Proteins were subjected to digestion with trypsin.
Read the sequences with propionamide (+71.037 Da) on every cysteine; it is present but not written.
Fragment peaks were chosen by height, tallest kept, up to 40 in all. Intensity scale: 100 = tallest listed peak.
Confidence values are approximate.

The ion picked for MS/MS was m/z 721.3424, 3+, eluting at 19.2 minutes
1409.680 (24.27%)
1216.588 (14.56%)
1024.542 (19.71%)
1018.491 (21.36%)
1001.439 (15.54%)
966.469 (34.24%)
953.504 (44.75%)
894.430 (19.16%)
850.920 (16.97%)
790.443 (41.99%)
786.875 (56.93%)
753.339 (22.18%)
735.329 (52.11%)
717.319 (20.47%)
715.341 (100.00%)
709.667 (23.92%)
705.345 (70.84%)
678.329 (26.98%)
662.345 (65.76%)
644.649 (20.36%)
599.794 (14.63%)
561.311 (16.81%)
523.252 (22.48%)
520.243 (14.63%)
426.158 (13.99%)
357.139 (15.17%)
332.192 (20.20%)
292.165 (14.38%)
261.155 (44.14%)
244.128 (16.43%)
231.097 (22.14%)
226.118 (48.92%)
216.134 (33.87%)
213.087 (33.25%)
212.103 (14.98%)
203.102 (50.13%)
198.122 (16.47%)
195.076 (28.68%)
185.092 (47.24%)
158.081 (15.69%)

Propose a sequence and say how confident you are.
ETGSSKYPNCAYKTTQANK
How sure: very strong, 99%

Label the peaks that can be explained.
| m/z | ion |
|---|---|
| 198.122 | internal-SK-H2O |
| 203.102 | a2 |
| 212.103 | internal-PN |
| 213.087 | b2-H2O |
| 216.134 | internal-SK |
| 231.097 | b2 |
| 244.128 | y2-NH3 |
| 261.155 | y2 |
| 292.165 | internal-KY |
| 332.192 | y3 |
| 357.139 | b4-H2O |
| 599.794 | y10++ |
| 644.649 | y17+++ |
| 662.345 | y6 |
| 678.329 | y18+++ |
| 705.345 | y12++ |
| 715.341 | p-H2O+++ |
| 735.329 | b7-H2O |
| 753.339 | b7 |
| 786.875 | y13++ |
| 790.443 | y7 |
| 850.920 | y14++ |
| 894.430 | y15++ |
| 953.504 | y8 |
| 966.469 | y17++ |
| 1024.542 | y9 |
| 1409.680 | y12 |